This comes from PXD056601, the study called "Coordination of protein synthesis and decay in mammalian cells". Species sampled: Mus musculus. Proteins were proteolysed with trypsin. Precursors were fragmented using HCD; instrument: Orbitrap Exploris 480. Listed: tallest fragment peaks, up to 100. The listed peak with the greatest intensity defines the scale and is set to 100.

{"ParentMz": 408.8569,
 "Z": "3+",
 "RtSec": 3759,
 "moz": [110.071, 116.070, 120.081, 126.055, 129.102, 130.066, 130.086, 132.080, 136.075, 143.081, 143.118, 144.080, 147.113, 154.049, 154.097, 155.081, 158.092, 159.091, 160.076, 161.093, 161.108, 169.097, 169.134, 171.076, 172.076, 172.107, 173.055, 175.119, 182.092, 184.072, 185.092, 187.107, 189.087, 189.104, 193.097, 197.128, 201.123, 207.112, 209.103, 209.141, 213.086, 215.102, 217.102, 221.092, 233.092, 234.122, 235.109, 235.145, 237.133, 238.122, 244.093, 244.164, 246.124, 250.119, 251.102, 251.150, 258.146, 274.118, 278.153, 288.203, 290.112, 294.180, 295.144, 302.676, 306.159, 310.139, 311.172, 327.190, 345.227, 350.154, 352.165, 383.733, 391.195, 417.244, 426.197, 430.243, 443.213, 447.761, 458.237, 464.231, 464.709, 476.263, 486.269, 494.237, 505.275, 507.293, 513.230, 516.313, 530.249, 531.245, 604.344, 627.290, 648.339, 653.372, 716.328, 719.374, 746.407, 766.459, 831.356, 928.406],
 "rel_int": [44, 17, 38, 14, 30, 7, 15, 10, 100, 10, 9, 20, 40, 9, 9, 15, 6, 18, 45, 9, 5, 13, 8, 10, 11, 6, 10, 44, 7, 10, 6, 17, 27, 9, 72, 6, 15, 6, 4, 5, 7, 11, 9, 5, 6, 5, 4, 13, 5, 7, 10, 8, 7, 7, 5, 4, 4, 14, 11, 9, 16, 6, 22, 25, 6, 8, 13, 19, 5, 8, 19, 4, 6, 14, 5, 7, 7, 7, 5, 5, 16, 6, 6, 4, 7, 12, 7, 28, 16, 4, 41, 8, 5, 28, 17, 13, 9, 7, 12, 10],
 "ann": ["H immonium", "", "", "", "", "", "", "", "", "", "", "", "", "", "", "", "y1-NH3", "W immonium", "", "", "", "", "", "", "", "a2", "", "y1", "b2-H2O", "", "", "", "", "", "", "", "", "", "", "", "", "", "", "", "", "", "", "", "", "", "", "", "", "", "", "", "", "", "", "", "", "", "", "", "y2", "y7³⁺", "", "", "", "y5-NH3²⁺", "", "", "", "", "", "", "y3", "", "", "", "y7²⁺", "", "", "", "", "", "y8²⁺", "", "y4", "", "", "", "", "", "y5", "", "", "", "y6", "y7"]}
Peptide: QAPPDWSHMR (confidence 99%)
PTMs: none
Share of listed intensity explained: 17%
Cleavages seen: 8 of 9
Species: Mus musculus
Measured neutral mass: 1223.549 Da
Order taken from the database: Q1-A2
Probably co-isolated: SEDGALHVIER [z=3] - y3 at 417.244 | y4 at 516.313 | y5 at 653.372 | y6 at 766.459